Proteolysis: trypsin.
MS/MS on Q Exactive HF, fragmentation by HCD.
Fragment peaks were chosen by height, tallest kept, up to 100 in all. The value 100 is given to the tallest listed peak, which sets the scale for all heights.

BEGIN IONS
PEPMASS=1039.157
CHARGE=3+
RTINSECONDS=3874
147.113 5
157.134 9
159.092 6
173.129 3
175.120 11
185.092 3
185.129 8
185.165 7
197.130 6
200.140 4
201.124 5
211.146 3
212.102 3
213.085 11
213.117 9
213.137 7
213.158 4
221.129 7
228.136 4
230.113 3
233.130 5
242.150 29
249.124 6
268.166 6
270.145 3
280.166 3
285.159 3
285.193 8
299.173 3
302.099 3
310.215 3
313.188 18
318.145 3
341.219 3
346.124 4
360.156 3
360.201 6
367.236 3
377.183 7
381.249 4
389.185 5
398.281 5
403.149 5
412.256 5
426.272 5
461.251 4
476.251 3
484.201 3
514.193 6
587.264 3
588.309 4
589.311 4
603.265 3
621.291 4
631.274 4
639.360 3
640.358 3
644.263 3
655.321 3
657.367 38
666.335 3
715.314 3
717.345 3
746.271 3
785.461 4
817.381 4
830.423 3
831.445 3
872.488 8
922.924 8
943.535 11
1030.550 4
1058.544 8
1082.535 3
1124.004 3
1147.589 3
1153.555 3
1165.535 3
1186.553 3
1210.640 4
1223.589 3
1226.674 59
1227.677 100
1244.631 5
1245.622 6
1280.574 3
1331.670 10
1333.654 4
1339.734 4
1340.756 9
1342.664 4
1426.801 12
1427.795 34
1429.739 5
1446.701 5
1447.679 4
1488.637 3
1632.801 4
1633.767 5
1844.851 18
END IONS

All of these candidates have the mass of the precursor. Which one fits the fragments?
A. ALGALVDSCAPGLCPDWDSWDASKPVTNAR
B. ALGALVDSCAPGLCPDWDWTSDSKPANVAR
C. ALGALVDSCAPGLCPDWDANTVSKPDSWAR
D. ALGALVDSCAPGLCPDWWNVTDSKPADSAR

A - ALGALVDSCAPGLCPDWDSWDASKPVTNAR. b and y ions matched: 21 for A, 13 for B, 13 for C and 12 for D.

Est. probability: 0.99
Peak annotations: 157.134 [a2], 159.092 [immonium W], 175.120 [y1], 185.129 [b2], 242.150 [b3], 268.166 [internal-PGL], 285.193 [a4], 313.188 [b4], 341.219 [internal-GALV], 360.201 [y3], 412.256 [internal-SKPV], 426.272 [b5], 461.251 [y4], 514.193 [internal-PDWD], 639.360 [y6-H2O], 640.358 [b7], 657.367 [y6], 666.335 [y12(2+)], 785.461 [y7], 830.423 [b9], 872.488 [y8], 922.924 [y16(2+)], 943.535 [y9], 1058.544 [y10], 1244.631 [y11], 1331.670 [y12], 1446.701 [y13], 1632.801 [y14], 1844.851 [y16]